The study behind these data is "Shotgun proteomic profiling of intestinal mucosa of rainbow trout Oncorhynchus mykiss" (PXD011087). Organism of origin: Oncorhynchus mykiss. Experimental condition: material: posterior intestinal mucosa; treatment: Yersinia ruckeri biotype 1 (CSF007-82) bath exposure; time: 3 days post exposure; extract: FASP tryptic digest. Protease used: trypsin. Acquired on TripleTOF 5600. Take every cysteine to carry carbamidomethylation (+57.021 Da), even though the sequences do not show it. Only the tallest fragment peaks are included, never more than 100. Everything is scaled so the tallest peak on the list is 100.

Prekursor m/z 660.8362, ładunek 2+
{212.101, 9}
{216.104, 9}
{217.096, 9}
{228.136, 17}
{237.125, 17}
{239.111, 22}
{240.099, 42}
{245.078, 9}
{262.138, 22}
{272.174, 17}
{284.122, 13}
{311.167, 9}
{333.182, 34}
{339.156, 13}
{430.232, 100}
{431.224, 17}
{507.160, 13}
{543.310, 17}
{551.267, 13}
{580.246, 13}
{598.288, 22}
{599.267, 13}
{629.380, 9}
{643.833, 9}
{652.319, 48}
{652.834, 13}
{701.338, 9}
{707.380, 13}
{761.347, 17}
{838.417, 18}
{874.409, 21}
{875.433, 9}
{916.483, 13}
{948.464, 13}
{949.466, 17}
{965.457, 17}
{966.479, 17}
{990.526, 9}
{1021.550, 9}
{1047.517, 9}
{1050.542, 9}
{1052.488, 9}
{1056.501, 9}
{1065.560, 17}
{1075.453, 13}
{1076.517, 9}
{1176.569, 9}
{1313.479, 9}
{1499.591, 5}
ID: QQVQMYLPADK (98%)
Modified residues: none
Formula: C58H93N15O18S
Error: +2.6 ppm
Intensity explained: 45%
Observed mass: 1319.658 Da
Stretches of unproven order: Q1-V3, Q4-Y6, D10-K11
Peaks accounted for: 239.111 [b2-H2O], 240.099 [b2-NH3], 262.138 [y2], 284.122 [internal PAD], 333.182 [y3], 430.232 [y4], 543.310 [y5], 652.319 [precursor-NH3++], 874.409 [b7-NH3], 948.464 [y8-NH3], 965.457 [y8], 1047.517 [y9-NH3]